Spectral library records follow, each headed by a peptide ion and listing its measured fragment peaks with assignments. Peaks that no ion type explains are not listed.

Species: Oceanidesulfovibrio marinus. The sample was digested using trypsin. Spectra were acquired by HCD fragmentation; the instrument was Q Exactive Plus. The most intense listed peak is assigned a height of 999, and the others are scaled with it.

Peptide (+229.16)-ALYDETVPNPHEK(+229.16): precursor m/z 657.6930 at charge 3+
230.170  533 = whole tag
321.691  368 = y3^2+
361.213  91 = y4-H2O^2+
370.218  999 = y4^2+
376.275  336 = y1
414.291  100 = b2
475.766  666 = y6^2+
505.318  451 = y2
577.355  78 = b3
642.377  204 = y3
652.018  79 = p-NH3^3+
692.381  244 = b4
739.429  459 = y4
821.423  211 = b5
904.460  194 = b6-H2O
922.472  518 = b6
950.524  324 = y6
993.544  74 = a7
1003.525  107 = b7-H2O
1021.540  339 = b7
1232.632  73 = b9
Conf.: 99%

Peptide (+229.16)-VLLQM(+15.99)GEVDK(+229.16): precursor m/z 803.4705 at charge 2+
230.170  195 = whole tag
301.243  79 = a1
329.238  146 = b1
376.275  291 = y1
442.322  112 = b2
491.302  35 = y2
555.406  86 = b3
590.370  33 = y3
655.470  17 = a4
683.464  63 = b4
766.502  17 = b5-CH4SO
771.469  999 = p-CH4SO^2+
776.434  46 = y5
794.466  21 = p-H2O^2+
859.469  40 = y6-CH4SO
923.469  15 = y6
987.529  28 = y7-CH4SO
1100.618  28 = y8-CH4SO
1164.615  15 = y8
1166.660  31 = b9-CH4SO
1213.701  31 = y9-CH4SO
1230.657  21 = b9
1277.686  16 = y9
Conf.: 99%

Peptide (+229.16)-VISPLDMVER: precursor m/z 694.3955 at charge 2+
104.053  171 = immonium M
112.087  51 = immonium R-NH3
158.092  85 = y1-NH3
175.119  890 = y1
230.170  864 = whole tag
287.134  128 = y2-NH3
301.243  378 = a1
304.161  40 = y2
326.170  94 = int(PLD)
329.238  783 = b1
386.203  49 = y3-NH3
414.327  50 = a2
442.322  387 = b2
517.243  38 = y4-NH3
529.354  332 = b3
534.270  999 = y4
685.386  68 = p-H2O^2+
739.490  42 = b5
854.517  672 = b6
859.432  207 = y7
946.466  296 = y8
985.559  189 = b7
1059.549  419 = y9
1084.624  84 = b8
1213.661  130 = b9
Conf.: 99%